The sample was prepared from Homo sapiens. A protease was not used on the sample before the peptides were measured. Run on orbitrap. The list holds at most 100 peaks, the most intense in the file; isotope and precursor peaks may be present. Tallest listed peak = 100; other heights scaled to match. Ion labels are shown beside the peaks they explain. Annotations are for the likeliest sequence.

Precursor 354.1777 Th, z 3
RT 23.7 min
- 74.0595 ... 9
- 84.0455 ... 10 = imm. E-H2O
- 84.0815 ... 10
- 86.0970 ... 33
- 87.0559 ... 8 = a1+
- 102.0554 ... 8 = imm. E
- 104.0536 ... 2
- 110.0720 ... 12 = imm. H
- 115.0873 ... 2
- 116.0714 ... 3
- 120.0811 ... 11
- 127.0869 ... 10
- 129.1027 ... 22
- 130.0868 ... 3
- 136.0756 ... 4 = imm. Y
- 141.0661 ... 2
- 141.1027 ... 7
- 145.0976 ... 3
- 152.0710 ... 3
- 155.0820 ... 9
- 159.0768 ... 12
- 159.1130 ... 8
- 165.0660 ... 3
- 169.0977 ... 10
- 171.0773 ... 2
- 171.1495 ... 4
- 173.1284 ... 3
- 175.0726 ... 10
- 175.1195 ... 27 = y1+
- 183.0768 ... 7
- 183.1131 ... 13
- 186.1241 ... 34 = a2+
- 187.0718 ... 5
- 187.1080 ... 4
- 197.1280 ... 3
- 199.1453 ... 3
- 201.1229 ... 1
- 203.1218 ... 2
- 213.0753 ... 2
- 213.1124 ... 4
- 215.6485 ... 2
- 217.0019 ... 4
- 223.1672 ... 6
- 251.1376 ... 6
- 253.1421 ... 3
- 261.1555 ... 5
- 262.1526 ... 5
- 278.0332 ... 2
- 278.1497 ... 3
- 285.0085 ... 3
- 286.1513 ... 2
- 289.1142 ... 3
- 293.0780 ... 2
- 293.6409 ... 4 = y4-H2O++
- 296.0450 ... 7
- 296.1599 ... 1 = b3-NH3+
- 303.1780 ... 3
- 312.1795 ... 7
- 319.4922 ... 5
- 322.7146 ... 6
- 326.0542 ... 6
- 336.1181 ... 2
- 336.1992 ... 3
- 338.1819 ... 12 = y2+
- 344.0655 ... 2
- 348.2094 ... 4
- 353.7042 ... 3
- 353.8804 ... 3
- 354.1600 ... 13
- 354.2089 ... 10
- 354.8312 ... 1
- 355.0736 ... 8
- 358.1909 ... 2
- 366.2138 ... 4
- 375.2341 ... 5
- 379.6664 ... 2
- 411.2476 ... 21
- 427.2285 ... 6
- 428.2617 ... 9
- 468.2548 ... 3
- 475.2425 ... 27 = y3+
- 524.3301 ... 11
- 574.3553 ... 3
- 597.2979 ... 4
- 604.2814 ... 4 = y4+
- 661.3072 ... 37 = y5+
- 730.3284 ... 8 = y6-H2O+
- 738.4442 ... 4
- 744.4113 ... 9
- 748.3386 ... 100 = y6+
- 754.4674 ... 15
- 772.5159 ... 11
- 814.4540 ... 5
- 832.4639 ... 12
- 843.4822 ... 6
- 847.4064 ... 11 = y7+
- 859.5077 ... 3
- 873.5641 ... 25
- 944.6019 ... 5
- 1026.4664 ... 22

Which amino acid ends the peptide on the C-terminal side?
Arginine, symbol R.

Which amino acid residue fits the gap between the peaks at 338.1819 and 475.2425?
The residue matching the gap of 137.0606 is histidine (H), residue mass 137.0589.

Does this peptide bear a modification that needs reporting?
The answer is no.

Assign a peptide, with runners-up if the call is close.
NVVSGEHYR (99%)

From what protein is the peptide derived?
Membralin (TMEM259, Q4ZIN3), residues 285 to 293.

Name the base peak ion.
The ion y6+ gives the peak at m/z 748.3386; it corresponds to the last 6 residues (SGEHYR), charge 1+.

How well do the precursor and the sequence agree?
+1.4 ppm, based on a calculated m/z of 354.1772.